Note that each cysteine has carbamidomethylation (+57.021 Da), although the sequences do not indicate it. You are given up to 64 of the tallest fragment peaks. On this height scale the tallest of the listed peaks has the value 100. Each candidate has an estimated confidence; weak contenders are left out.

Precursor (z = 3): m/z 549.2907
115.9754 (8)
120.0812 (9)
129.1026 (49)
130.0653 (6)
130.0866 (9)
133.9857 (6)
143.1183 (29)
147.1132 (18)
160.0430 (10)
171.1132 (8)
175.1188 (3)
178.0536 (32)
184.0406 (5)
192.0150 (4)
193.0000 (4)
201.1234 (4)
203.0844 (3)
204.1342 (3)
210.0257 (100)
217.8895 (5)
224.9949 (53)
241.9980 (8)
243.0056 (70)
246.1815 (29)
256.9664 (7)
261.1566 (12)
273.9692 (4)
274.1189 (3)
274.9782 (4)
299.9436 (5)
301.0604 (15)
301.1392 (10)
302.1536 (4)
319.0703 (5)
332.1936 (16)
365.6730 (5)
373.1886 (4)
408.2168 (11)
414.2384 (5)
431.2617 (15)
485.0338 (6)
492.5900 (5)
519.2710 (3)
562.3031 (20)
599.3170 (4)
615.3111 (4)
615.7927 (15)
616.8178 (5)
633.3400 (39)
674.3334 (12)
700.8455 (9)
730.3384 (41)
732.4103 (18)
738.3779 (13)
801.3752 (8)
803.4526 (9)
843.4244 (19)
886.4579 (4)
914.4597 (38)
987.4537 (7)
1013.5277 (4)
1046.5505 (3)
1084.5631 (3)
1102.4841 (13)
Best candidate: SERLEDIAVAMVAGGK - 99%
Mods: none | Calculated monoisotopic mass: 1644.8505 Da | Share of listed intensity explained: 37% | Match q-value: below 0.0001 | Measured neutral mass: 1644.850 Da | Order taken from the database: S1-E5
Identified fragments: 129.1026 y1-H2O, 130.0866 y1-NH3, 147.1132 y1, 204.1342 y2, 261.1566 y3, 302.1536 internal-VAM, 332.1936 y4, 365.6730 b6++, 373.1886 internal-AVAM, 414.2384 y5-NH3, 431.2617 y5, 562.3031 y6, 615.3111 b5, 633.3400 y7, 730.3384 b6, 732.4103 y8, 803.4526 y9, 843.4244 b7, 914.4597 b8, 1013.5277 b9, 1084.5631 b10

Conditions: Protease for the digest: trypsin. The instrument was Q Exactive.